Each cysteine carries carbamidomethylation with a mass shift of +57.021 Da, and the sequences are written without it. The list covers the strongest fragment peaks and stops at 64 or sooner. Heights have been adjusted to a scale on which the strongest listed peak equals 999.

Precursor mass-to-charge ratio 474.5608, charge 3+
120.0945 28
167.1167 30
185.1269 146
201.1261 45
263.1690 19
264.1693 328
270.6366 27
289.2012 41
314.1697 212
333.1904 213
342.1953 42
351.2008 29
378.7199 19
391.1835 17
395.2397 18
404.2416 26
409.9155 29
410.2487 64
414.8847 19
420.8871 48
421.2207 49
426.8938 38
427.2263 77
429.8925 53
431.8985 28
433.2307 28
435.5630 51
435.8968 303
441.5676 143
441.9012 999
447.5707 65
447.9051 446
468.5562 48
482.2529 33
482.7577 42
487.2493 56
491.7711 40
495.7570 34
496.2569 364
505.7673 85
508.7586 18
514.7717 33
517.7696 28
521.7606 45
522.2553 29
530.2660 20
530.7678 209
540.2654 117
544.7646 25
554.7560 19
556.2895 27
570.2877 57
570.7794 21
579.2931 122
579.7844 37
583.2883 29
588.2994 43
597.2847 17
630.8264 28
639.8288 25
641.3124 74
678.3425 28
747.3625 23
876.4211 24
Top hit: R(+10)PS(ph)PSR(+10)TPEER(+10) - likely or R(+10)PSPS(ph)R(+10)TPEER(+10) - long shot
Measured neutral mass: 1420.661 Da
Peak assignments for the first candidate: 167.1167 [y1-H2O], 185.1269 [y1], 264.1693 [b2], 270.6366 [y4^2], 314.1697 [y2], 333.1904 [b3-H3PO4], 342.1953 [b6-H3PO4^2], 351.2008 [PSR(+10) internal], 391.1835 [b6^2], 441.9012 [prec-H3PO4^3], 468.5562 [prec-H2O^3], 487.2493 [y8-H2O^2], 496.2569 [y8^2], 505.7673 [b9-H3PO4^2], 522.2553 [y4-H2O], 530.7678 [y9-H3PO4^2], 540.2654 [y4], 554.7560 [b9^2], 570.2877 [b10-H3PO4^2], 570.7794 [b10-H3PO4^2+i], 579.2931 [y10-H3PO4^2], 641.3124 [y5], 678.3425 [PSR(+10)TPE internal]

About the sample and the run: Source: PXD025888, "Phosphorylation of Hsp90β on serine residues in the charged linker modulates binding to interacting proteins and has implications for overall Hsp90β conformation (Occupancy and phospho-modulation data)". Source organism: Homo sapiens. Instrument used: Orbitrap Fusion.